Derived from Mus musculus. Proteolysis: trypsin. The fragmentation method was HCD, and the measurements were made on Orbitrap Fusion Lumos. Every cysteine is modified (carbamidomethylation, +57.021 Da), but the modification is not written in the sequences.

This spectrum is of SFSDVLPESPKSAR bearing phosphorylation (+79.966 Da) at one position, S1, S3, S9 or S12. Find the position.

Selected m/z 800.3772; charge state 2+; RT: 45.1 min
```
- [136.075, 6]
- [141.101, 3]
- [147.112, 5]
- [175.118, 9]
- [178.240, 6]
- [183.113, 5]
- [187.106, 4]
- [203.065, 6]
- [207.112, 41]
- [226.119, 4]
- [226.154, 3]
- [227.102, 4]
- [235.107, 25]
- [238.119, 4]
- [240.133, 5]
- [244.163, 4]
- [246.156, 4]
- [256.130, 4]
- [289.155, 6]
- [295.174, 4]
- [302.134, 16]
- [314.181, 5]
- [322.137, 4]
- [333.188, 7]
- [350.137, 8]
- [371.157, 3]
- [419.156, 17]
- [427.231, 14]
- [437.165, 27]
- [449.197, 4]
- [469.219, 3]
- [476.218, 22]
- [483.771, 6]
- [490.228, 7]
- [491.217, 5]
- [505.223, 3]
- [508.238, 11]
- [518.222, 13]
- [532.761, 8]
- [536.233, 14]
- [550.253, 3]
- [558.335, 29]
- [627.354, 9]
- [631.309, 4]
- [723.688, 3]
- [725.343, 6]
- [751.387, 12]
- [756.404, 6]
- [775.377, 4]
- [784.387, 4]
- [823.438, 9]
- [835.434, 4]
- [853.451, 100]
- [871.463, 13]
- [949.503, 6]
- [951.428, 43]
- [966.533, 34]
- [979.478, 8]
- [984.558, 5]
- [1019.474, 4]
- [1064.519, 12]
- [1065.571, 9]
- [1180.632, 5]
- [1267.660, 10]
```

Supporting ion data: y3 at 333.188 and y5 at 558.335. Fit: S9, not S12. Agreement with b4 at 437.165, y8^2 at 476.218 and y8 at 951.428 is found for S9 but not for S3. What is seen for b2 at 235.107, b4 at 437.165 and y8 at 951.428 fits S9 and does not fit S1. The modified site is S9, giving SFSDVLPES[Phospho]PKSAR.

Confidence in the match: confident
Annotated peaks: y1 at 175.118 | internal-SD at 203.065 | a2 at 207.112 | internal-PK at 226.154 | internal-PE at 227.102 | b2 at 235.107 | y2 at 246.156 | internal-SDV at 302.134 | b3 at 322.137 | y3 at 333.188 | b4-18 at 419.156 | y8-98^2 at 427.231 | b4 at 437.165 | y8^2 at 476.218 | y9-98^2 at 483.771 | a5 at 508.238 | b5-18 at 518.222 | y9^2 at 532.761 | b5 at 536.233 | y5 at 558.335 | y6-98 at 627.354 | b6-18 at 631.309 | precursor-98^2 at 751.387 | y7-98 at 756.404 | y8-98 at 853.451 | y8 at 951.428 | y9-98 at 966.533 | y9 at 1064.519 | y11-98 at 1180.632 | y12-98 at 1267.660